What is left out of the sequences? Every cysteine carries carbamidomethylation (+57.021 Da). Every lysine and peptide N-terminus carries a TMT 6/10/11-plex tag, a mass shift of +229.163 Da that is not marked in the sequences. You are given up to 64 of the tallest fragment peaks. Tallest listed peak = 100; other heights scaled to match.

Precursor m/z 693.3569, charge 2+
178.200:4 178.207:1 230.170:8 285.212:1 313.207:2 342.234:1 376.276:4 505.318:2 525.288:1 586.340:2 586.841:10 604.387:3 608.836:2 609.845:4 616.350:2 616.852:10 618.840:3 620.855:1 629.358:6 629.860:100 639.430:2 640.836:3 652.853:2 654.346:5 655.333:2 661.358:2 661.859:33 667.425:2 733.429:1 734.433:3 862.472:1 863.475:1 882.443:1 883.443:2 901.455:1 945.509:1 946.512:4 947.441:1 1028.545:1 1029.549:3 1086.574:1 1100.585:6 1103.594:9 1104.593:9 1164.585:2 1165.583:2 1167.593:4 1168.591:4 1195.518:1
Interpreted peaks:
376.28: y1
505.32: y2
604.39: y3
733.43: y4
862.47: y5
945.51: y6-CH4SO
661.36: precursor-CH4SO 2+
230.17: whole tag
863.48: y5 iso1
Top hit: M[Oxidation]M[Oxidation]EEVEK
Certainty: 0.90
Formula: C52[13C]8H102N10[15N]2O20S2
Precursor error: +0.6 ppm
Bond coverage: 5 of 6
Source protein: DnaJ homolog subfamily C member 2 (Dnajc2, P54103)
Residues: 376-382
Organism: Mus musculus

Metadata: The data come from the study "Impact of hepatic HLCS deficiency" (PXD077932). The sample was prepared from Mus musculus. Sample details: run type: fraction series; material: liver; genotype: Hlcs floxed; time: 24 h fasted; tmt mix: eGFP-injected control and iCre-injected Hlcs liver knockout; fraction: 9. Protease used: trypsin. Acquired on Orbitrap Fusion Lumos with HCD.